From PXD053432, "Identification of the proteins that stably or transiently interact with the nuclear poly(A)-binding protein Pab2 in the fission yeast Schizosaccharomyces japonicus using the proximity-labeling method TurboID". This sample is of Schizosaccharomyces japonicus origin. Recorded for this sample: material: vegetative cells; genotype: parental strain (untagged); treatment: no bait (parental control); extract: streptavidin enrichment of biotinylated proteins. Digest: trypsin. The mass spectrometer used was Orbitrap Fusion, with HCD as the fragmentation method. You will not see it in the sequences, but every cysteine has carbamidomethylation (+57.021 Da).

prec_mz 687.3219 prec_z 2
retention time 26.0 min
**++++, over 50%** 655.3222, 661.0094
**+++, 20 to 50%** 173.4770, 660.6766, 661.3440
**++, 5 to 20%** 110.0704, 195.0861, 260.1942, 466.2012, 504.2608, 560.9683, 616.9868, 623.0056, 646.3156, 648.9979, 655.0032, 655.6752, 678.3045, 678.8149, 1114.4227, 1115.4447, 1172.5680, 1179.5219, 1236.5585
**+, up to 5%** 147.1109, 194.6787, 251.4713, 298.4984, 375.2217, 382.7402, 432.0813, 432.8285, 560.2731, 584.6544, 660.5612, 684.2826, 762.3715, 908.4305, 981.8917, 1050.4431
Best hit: HGGVDAM[+15.9949]SVEDLK (99%)
PTMs: oxidation on M7
Molecular formula: C56H92N16O22S
Theoretical neutral mass: 1372.6293 Da
Precursor error: -0.0 ppm
Cleavages seen: 8 of 12
Neutral mass: 1372.629 Da
Peak assignments:
  147.11 y1
  260.19 y2
  375.22 y3
  504.26 y4
  908.43 y8
  1236.56 y12
  195.09 b2
  466.20 b5
  684.28 b7
  1114.42 b11
  1172.57 y12-CH4SO
  1050.44 b11-CH4SO
  678.30 precursor-H2O²⁺
  110.07 immonium H